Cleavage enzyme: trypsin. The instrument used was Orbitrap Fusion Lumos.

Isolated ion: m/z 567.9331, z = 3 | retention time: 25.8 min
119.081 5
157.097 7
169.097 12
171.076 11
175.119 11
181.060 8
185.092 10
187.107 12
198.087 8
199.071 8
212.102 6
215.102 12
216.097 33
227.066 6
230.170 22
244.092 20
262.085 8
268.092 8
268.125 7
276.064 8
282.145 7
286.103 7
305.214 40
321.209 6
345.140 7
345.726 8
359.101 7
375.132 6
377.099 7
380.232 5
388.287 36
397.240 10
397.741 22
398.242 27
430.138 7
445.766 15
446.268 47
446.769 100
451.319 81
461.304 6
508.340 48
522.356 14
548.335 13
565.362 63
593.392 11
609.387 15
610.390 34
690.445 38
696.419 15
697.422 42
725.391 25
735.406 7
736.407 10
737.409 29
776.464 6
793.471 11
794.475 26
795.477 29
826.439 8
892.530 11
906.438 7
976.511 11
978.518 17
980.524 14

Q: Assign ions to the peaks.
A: 451.319 = y1, 565.362 = y2, 305.214 = cleaved tag, 725.391 = y3, 548.335 = y2-NH3, 187.107 = a2, 215.102 = b2, 826.439 = y4, 375.132 = b3

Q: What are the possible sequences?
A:
  VDC[+57.0215]TANTNTC[+57.0215]NK[+304.2071] (very high)